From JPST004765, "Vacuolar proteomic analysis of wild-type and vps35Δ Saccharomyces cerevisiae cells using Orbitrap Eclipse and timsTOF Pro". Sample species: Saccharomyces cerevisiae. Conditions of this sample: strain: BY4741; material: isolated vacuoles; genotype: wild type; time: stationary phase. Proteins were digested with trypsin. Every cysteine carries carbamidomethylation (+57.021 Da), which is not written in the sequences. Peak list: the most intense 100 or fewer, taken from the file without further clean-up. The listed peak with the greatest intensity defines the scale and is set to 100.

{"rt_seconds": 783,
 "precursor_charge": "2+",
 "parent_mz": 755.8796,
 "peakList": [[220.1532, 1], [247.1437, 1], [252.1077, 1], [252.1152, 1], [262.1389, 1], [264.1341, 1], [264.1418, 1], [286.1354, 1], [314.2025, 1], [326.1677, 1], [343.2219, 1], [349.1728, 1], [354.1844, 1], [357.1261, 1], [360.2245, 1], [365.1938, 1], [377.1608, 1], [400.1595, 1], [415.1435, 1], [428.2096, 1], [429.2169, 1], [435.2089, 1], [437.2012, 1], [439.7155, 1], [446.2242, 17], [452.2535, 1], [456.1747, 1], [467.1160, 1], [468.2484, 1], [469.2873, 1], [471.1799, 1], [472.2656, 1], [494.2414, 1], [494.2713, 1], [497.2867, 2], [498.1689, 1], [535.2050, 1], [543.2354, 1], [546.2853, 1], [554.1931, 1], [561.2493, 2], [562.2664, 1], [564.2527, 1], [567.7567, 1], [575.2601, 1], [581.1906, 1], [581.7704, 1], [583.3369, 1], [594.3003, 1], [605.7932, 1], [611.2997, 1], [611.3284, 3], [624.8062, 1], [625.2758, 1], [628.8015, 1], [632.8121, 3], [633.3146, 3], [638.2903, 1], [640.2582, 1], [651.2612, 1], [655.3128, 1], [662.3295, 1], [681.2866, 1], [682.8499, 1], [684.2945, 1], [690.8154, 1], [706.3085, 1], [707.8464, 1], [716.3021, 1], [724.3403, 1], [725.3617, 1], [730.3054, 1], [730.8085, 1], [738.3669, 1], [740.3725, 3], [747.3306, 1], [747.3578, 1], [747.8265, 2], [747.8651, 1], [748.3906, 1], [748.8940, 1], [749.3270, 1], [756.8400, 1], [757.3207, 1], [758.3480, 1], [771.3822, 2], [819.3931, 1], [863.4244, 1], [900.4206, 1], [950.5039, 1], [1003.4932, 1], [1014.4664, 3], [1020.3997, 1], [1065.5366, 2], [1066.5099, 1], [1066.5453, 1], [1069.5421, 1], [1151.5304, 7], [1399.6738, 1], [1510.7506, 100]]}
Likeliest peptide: FVIHNEPIDPSDK, 99%
Formula: C68H103N17O22 | Bond coverage: 9 of 12 | From protein: Long-chain-fatty-acid--CoA ligase 4 (FAA4, P47912) | Species: Saccharomyces cerevisiae | Order taken from the database: F1-V2, P7-I8, D12-K13
Identified fragments:
b2: 247.14
y2: 262.14
PID internal: 326.17
y3: 349.17
b3: 360.22
IHN internal: 365.19
DPSD internal: 415.14
y4-H2O: 428.21
y4-H2O isotope: 429.22
y4: 446.22
b4: 497.29
y5-H2O: 543.24
y5: 561.25
y10-NH3^2: 567.76
a5: 583.34
b5-NH3: 594.30
b5: 611.33
y11^2: 632.81
y11^2 isotope: 633.31
b6: 740.37
parent-NH3^2: 747.36
y7: 771.38
y8: 900.42
b8: 950.50
y9: 1014.47
b9: 1065.54
b9 isotope: 1066.55
y10: 1151.53
parent: 1510.75